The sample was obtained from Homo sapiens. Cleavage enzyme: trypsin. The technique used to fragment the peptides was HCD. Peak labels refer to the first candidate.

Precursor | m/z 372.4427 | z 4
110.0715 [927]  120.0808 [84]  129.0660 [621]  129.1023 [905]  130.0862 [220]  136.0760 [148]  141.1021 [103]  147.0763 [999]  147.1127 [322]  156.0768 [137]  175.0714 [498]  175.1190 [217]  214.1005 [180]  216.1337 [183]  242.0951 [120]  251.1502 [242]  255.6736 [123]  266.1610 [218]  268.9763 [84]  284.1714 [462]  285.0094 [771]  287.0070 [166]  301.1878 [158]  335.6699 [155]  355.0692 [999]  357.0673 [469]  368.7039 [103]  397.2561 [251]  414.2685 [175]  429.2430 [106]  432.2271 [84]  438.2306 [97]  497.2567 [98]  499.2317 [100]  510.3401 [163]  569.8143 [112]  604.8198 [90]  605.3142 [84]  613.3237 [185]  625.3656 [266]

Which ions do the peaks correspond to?
* 110.07 = immonium H
* 129.10 = y1-H2O
* 130.09 = y1-NH3
* 147.08 = a2
* 147.11 = y1
* 175.07 = b2
* 216.13 = int(SK)
* 251.15 = int(LH)
* 255.67 = y4++
* 266.16 = y2-H2O
* 284.17 = y2
* 368.70 = y6-NH3++
* 397.26 = y3
* 438.23 = y11+++
* 497.26 = y8-NH3++
* 510.34 = y4
* 569.81 = y9++
* 604.82 = y10-NH3++
* 613.32 = y10++
* 625.37 = y5

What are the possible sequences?
SSSSKQEQDLLHK
Confidence: 99%

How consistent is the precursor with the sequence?
theoretical_mz=372.4429; error=-0.4 ppm.

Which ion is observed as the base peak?
m/z 147.0763 is a2: the first 2 residues (SS), charge 1+, minus CO.

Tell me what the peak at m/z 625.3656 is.
The peak at m/z 625.3656 is assigned to y5, which represents the last 5 residues (DLLHK), charge 1+.

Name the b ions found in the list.
b2.